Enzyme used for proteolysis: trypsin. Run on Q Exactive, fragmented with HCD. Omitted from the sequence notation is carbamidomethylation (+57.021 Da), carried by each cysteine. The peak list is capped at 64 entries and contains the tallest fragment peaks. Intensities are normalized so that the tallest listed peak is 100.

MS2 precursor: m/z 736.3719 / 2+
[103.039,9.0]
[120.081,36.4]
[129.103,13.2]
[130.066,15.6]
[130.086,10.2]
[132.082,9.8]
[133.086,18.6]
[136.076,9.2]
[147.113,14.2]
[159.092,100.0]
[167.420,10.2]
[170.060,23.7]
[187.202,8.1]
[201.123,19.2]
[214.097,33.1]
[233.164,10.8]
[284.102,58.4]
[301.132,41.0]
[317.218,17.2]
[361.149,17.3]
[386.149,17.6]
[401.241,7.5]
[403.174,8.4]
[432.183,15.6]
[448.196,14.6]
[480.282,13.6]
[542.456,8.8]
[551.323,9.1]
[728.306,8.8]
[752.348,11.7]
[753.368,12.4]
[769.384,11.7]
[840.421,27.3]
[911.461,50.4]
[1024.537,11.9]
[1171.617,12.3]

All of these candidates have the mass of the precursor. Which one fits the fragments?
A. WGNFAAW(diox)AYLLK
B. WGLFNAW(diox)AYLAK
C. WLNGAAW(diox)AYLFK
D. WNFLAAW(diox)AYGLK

The answer is D.

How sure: 0.90
What each peak is: 147.113: y1 | 317.218: y3 | 480.282: y4 | 551.323: y5 | 769.384: y6 | 840.421: y7 | 911.461: y8 | 1024.537: y9 | 1171.617: y10 | 301.132: b2 | 448.196: b3 | 129.103: y1-H2O | 130.086: y1-NH3 | 752.348: y6-NH3 | 284.102: b2-NH3 | 361.149: internal AAW(diox) | 120.081: imm. F | 136.076: imm. Y | 159.092: imm. W